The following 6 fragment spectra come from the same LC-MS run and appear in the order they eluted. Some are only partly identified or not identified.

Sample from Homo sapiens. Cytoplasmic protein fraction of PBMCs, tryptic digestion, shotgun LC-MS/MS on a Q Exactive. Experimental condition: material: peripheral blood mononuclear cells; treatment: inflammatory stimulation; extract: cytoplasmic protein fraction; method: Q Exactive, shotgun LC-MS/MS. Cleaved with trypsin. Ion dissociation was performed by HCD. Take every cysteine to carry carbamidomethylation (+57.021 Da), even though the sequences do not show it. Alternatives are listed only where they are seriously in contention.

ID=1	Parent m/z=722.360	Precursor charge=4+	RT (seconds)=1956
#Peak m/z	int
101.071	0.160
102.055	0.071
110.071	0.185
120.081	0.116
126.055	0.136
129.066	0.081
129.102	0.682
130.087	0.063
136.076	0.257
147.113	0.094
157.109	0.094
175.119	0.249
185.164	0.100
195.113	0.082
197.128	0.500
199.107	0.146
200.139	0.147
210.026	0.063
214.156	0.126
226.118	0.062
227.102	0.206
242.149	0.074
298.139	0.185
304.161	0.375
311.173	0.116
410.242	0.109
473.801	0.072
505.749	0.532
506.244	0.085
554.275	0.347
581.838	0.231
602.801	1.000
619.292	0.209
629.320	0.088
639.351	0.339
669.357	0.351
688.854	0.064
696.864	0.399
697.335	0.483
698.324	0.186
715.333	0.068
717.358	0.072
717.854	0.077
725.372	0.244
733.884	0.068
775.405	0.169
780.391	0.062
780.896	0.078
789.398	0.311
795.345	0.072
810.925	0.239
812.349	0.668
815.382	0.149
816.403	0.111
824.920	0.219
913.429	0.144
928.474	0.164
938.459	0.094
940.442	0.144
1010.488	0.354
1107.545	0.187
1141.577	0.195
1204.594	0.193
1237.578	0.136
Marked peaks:
  175.119 y1
  697.335 y7
  812.349 y8
  940.442 y9
  506.244 y10++
  1237.578 y12
  619.292 y12++
  473.801 b8++
  581.838 b10++
  639.351 b11++
  696.864 b12++
  725.372 b13++
  789.398 b14++
  824.920 b15++
  157.109 y1-H2O
  780.391 b14-H2O++
  780.896 b14-NH3++
  816.403 b15-NH3++
  717.854 p-NH3++++
  298.139 int. APE
  101.071 Imm-Q
  102.055 Imm-E
  120.081 Imm-F
Peptide matches:
- RPLRPQVVTDDDGQAPEAKDGSSFSGR with an M+1 precursor (probable, 90%)
Elemental formula: C120H193N39O44
Cleavages seen: 12 of 26

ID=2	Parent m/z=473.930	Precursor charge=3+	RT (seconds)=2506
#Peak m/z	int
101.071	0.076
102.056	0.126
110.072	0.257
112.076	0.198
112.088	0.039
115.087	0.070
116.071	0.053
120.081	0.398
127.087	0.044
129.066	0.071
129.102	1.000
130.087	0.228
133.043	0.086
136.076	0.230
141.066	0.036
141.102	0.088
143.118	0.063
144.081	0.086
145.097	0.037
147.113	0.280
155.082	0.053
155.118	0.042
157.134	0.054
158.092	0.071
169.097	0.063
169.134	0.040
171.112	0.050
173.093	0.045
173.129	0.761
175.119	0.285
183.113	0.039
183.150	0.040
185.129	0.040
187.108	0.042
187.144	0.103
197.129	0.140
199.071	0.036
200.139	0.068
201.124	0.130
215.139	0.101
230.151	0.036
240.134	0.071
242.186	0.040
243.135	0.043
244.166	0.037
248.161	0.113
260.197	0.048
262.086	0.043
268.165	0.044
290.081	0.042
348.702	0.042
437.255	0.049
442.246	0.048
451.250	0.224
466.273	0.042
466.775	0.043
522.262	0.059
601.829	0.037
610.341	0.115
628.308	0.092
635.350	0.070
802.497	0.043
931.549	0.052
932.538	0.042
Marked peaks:
  147.113 y1
  248.161 y2
  802.497 y7
  610.341 y10++
  201.124 b2
  129.102 y1-H2O
  130.087 y1-NH3
  230.151 y2-H2O
  116.071 y2-NH3++
  601.829 y10-NH3++
  183.113 b2-H2O
  173.129 a2
  102.056 Imm-E
  133.043 Imm-C(cam)
Peptide matches:
- SLCEKAKEILTK (probable, 90%)
Elemental formula: C61H110N16O20S
Cleavages seen: 4 of 11

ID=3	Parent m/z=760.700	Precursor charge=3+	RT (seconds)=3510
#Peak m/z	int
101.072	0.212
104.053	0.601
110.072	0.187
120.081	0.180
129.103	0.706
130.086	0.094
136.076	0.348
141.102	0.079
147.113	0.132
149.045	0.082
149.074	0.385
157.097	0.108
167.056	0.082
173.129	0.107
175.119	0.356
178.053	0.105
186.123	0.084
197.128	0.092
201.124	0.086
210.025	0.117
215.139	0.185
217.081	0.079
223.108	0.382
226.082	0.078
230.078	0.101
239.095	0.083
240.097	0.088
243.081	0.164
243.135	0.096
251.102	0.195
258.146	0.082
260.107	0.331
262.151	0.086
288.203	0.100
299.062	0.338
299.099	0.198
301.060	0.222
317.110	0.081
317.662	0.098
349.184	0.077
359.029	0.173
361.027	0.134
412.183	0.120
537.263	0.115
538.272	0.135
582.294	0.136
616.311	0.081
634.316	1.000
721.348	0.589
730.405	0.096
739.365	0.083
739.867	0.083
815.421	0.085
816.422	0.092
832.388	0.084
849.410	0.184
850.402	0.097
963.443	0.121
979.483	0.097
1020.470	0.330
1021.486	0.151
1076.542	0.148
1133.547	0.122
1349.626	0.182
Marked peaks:
  175.119 y1
  262.151 y2
  349.184 y3
  537.263 y5
  634.316 y6
  317.662 y6++
  721.348 y7
  849.410 y8
  963.443 y9
  1020.470 y10
  1133.547 y11
  1349.626 y13
  739.365 y14++
  260.107 b2
  616.311 y6-H2O
  832.388 y8-NH3
  243.081 b2-NH3
  101.072 Imm-Q
  104.053 Imm-M
  739.867 y14++ 13C
Peptide matches:
- MQN[+0.9840]DSILKSELGNQSPSTSSR (likely, 65%)
- MQNDSILKSELGNQSPSTSSR with an M+1 precursor (unlikely, 30%)

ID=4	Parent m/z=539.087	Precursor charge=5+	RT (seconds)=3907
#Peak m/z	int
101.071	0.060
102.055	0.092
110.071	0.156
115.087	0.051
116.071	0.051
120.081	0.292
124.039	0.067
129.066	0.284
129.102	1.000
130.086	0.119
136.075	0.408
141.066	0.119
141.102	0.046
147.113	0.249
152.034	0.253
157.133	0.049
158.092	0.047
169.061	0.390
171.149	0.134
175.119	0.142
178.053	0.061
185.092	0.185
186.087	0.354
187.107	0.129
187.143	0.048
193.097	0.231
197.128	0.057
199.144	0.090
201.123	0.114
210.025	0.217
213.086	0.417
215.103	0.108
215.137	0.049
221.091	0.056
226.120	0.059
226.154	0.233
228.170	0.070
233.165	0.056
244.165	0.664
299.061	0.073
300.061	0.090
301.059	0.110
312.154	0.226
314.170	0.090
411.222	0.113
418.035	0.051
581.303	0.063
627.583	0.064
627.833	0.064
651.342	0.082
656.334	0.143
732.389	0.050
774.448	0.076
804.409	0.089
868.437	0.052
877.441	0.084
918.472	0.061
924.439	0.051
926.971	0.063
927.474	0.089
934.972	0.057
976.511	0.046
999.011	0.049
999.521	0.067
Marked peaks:
  147.113 y1
  244.165 y2
  934.972 y15++
  999.011 y16++
  732.389 y18+++
  186.087 b2
  129.102 y1-H2O
  130.086 y1-NH3
  226.154 y2-H2O
  169.061 b2-NH3
  927.474 b16-H2O++
  158.092 a2
  312.154 int. PDV
  314.170 int. DVV
  411.222 int. PDVV
  101.071 Imm-Q
  102.055 Imm-E
  120.081 Imm-F
  136.075 Imm-Y
  999.521 y16++ 13C
Peptide matches:
- GQPDVVVKEDEEYKRVDFSKVPK (probable, 90%)
Elemental formula: C120H191N31O39
Cleavages seen: 6 of 22

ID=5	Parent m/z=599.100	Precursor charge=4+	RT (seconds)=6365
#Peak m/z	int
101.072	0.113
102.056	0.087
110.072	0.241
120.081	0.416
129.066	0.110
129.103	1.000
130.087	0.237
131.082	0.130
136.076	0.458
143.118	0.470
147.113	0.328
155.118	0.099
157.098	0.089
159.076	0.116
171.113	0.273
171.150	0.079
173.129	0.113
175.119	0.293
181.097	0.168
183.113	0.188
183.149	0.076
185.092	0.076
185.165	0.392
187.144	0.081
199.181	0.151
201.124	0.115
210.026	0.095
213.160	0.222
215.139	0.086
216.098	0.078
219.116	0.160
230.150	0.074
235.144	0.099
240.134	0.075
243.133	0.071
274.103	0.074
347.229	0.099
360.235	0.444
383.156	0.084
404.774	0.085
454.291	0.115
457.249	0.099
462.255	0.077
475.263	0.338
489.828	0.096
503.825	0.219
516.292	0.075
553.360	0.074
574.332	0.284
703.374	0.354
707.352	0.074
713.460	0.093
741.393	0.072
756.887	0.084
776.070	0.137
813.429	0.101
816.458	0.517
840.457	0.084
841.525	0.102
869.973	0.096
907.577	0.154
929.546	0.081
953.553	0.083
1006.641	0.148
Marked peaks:
  175.119 y1
  360.235 y3
  475.263 y4
  574.332 y5
  703.374 y6
  816.458 y7
  929.546 y8
  907.577 b8
  454.291 b8++
  1006.641 b9
  503.825 b9++
  553.360 b10++
  457.249 y4-H2O
  102.056 Imm-E
Peptide matches:
- IKDRLPLAVVGSNTIIEVN[+0.9840]GKR (probable, 90%)
Elemental formula: C105H185N31O32
Cleavages seen: 10 of 21

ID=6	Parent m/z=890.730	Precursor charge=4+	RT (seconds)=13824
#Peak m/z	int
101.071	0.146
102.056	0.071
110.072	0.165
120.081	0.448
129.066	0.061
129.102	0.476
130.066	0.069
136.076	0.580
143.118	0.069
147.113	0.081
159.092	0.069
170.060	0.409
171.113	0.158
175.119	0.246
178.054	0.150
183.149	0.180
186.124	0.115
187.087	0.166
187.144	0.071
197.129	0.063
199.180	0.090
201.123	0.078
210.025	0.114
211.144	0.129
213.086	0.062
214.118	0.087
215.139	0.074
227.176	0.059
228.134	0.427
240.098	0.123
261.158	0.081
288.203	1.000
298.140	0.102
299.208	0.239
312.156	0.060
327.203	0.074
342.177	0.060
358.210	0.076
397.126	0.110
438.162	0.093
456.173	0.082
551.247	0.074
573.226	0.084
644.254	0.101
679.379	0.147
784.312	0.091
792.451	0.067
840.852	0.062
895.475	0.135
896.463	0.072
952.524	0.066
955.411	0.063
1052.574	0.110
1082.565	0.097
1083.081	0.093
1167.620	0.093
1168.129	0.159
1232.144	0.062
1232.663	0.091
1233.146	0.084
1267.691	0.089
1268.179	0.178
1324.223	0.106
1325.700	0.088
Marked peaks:
  175.119 y1
  288.203 y2
  679.379 y5
  792.451 y6
  1052.574 y8
  1082.565 y16++
  1167.620 y18++
  1232.144 y19++
  1267.691 y20++
  1324.223 y21++
  171.113 b2
  228.134 b3
  327.203 b4
  143.118 a2
  299.208 a4
  183.149 int. IP-CO
  187.144 int. TI-CO
  197.129 int. TI-H2O
  199.180 int. IL-CO
  211.144 int. IP
  214.118 int. GGV
  215.139 int. TI
  227.176 int. IL
  342.177 int. GGVQ
  101.071 Imm-Q
  102.056 Imm-E
  110.072 Imm-H
  120.081 Imm-F
  136.076 Imm-Y
  159.092 Imm-W
  1168.129 y18++ 13C
Peptide matches:
- IGGVQQDTILAEGLHFRIPWFQYPIIYDIR with an M+1 precursor (probable, 90%)
Elemental formula: C169H252N42O43
Cleavages seen: 13 of 29